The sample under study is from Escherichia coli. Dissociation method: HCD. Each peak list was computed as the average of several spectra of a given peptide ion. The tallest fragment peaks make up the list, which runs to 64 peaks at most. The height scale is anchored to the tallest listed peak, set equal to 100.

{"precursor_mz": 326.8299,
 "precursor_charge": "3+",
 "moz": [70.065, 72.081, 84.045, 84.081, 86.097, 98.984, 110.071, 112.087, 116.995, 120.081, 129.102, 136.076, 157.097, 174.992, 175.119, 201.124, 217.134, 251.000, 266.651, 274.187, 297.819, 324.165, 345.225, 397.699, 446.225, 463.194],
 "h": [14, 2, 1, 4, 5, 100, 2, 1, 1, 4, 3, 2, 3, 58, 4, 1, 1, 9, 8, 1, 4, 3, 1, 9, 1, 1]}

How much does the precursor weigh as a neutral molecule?
977.468 Da, calculated as (m/z − 1.00728) × 3.

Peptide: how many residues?
Number of residues: 9.

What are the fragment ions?
175.119 y(1); 266.651 y(5)^2+; 324.165 y(6)^2+; 397.699 y(7)^2+; 446.225 y(8)^2+; 297.819 y(8)^3+; 157.097 a(2); 70.065 Imm-P; 112.087 Imm-R-NH3; 120.081 Imm-F

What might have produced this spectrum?
* SPFDSGGRR (almost certain, 99%)